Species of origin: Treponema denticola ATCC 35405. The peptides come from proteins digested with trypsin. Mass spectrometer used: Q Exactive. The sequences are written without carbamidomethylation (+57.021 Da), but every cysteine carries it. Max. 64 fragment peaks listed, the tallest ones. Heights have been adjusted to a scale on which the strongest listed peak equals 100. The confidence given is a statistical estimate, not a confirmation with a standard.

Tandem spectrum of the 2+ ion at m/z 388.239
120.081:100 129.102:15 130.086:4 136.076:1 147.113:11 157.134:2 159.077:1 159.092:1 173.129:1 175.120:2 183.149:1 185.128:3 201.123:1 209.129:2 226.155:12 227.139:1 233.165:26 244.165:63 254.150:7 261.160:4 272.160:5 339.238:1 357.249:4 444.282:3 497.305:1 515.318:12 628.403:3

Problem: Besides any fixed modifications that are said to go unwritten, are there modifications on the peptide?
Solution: None.

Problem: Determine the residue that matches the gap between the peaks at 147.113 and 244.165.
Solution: The gap comes to 97.052. The residue that fits is proline (P), residue mass 97.053.

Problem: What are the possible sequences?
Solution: FLASLPK
Estimated probability: 0.99

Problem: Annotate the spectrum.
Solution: 120.081: imm F, 129.102: y1-18, 130.086: y1-17, 147.113: y1, 157.134: int. LA-28, 159.077: int. AS, 173.129: int. SL-28, 185.128: int. LA, 201.123: int. SL, 226.155: y2-18, 227.139: y2-17, 233.165: a2, 244.165: y2, 254.150: int. LAS-18, 261.160: b2, 272.160: int. LAS, 339.238: y3-18, 357.249: y3, 444.282: y4, 497.305: y5-18, 515.318: y5, 628.403: y6

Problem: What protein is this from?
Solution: Metallo-beta-lactamase family protein (TDE_1541, Q73MG7), residues 46 to 52.

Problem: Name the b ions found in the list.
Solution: b2.

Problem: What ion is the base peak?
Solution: m/z 120.081 represents imm F, namely the immonium ion of phenylalanine.